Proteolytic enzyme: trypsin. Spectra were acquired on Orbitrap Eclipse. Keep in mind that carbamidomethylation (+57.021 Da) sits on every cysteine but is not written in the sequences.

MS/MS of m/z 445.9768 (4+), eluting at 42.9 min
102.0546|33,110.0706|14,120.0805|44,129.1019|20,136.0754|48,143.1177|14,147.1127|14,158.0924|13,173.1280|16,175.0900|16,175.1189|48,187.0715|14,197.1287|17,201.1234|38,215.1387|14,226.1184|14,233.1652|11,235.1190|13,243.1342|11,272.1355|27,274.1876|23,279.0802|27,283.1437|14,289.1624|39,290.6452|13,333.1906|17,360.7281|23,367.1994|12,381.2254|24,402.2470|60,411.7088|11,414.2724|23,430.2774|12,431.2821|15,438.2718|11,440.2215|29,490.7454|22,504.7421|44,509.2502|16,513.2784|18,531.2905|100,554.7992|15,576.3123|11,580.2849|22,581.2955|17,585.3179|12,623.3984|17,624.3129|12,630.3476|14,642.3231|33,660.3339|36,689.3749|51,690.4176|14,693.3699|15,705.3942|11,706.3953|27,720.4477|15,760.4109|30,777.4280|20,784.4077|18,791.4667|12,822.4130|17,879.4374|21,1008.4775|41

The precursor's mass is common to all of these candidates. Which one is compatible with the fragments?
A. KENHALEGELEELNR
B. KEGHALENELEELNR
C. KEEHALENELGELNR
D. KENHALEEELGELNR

Result: A, KENHALEGELEELNR. Ion types: b and y; matched: 15 for A, 10 for B, 4 for C and 10 for D.

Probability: 0.99
Assigned peaks: imm E 102.0546 | imm H 110.0706 | y(1)-17 158.0924 | y(1) 175.1189 | internal EG 187.0715 | internal LE-28 215.1387 | internal LE 243.1342 | y(2)-17 272.1355 | y(2) 289.1624 | b(5)^2+ 290.6452 | y(3) 402.2470 | b(7)^2+ 411.7088 | b(8)^2+ 440.2215 | b(9)^2+ 504.7421 | b(4) 509.2502 | y(4)-18 513.2784 | y(4) 531.2905 | b(5) 580.2849 | y(5)-18 642.3231 | y(5) 660.3339 | b(6) 693.3699 | b(7) 822.4130 | b(8) 879.4374 | b(9) 1008.4775